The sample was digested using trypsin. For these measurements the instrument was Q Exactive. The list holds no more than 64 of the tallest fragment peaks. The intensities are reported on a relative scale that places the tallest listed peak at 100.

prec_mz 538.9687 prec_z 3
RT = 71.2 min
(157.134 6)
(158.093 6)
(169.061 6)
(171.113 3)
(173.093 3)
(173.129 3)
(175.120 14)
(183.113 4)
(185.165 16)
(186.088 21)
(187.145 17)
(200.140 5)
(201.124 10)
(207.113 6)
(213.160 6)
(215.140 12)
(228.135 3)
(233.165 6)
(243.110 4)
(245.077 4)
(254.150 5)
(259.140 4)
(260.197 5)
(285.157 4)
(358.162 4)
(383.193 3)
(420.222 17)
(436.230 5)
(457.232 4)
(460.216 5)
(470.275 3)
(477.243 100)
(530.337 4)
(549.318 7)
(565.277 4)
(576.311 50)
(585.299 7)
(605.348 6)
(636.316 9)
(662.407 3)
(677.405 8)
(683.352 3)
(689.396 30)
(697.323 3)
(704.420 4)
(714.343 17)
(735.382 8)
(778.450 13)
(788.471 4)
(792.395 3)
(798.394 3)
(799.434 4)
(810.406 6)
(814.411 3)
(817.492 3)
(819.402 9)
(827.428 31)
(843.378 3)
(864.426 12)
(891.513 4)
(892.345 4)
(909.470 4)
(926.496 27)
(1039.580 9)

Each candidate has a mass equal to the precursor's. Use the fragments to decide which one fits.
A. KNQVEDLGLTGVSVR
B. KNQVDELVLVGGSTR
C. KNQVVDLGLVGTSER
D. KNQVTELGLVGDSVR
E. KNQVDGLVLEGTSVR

It is B, KNQVDELVLVGGSTR.

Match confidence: 99%
Fragment matches:
| m/z | ion |
|---|---|
| 158.093 | y1-NH3 |
| 175.120 | y1 |
| 185.165 | LV-CO internal |
| 200.140 | QV-CO internal |
| 213.160 | LV internal |
| 228.135 | QV internal |
| 243.110 | NQ internal |
| 245.077 | DE internal |
| 259.140 | y2-NH3 |
| 358.162 | DEL internal |
| 420.222 | y4 |
| 457.232 | VDEL internal |
| 460.216 | y5-NH3 |
| 470.275 | b4 |
| 477.243 | y5 |
| 576.311 | y6 |
| 585.299 | b5 |
| 689.396 | y7 |
| 697.323 | b6-NH3 |
| 714.343 | b6 |
| 735.382 | y14-NH3^2+ |
| 788.471 | y8 |
| 799.434 | a7 |
| 810.406 | b7-NH3 |
| 827.428 | b7 |
| 909.470 | b8-NH3 |
| 926.496 | b8 |
| 1039.580 | b9 |